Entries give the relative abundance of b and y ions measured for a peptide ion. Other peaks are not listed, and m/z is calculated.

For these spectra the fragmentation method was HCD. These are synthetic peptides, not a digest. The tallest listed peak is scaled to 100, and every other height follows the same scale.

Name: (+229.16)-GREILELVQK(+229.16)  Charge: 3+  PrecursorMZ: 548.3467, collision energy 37
222.15 8 b_2^2
252.67 5 y_2^2
286.67 19 b_3^2
302.21 4 y_3^2
343.21 9 b_4^2
376.28 47 y_1
399.76 14 b_5^2
443.29 2 b_2
464.28 100 b_6^2
504.33 87 y_2
520.82 53 b_7^2
570.35 27 b_8^2
572.34 2 b_3
603.40 41 y_3
634.38 11 b_9^2
685.42 2 b_4
716.49 18 y_4
798.50 3 b_5
845.53 7 y_5
927.55 14 b_6
958.61 3 y_6
1040.63 9 b_7
1071.70 2 y_7
1139.70 6 b_8
1267.76 2 b_9

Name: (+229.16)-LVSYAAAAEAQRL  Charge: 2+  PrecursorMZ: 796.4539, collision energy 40
132.10 1 y_1
288.20 8 y_2
343.25 100 b_1
416.26 5 y_3
442.32 40 b_2
487.30 27 y_4
529.35 30 b_3
616.34 3 y_5
687.38 4 y_6
692.42 22 b_4
730.91 1 b_12^2
758.42 5 y_7
763.46 32 b_5
829.45 9 y_8
834.49 29 b_6
900.49 9 y_9
905.53 16 b_7
976.57 9 b_8
1063.55 5 y_10
1105.61 5 b_9
1150.59 18 y_11
1249.65 16 y_12

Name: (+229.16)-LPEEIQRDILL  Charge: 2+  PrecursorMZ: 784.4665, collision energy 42
132.10 3 y_1
245.19 7 y_2
343.25 100 b_1
440.31 3 b_2
548.32 4 b_7^2
569.35 13 b_3
605.84 32 b_8^2
629.40 8 y_5
662.38 3 b_9^2
698.39 47 b_4
757.46 11 y_6
811.48 18 b_5
870.54 17 y_7
939.53 7 b_6
999.58 16 y_8
1128.63 6 y_9
1225.68 74 y_10

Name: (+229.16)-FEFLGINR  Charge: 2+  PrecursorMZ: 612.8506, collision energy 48
175.12 72 y_1
289.16 11 y_2
377.24 33 b_1
402.25 3 y_3
459.27 15 y_4
506.28 100 b_2
572.35 8 y_5
653.35 72 b_3
719.42 17 y_6
766.43 24 b_4
823.46 37 b_5
848.46 6 y_7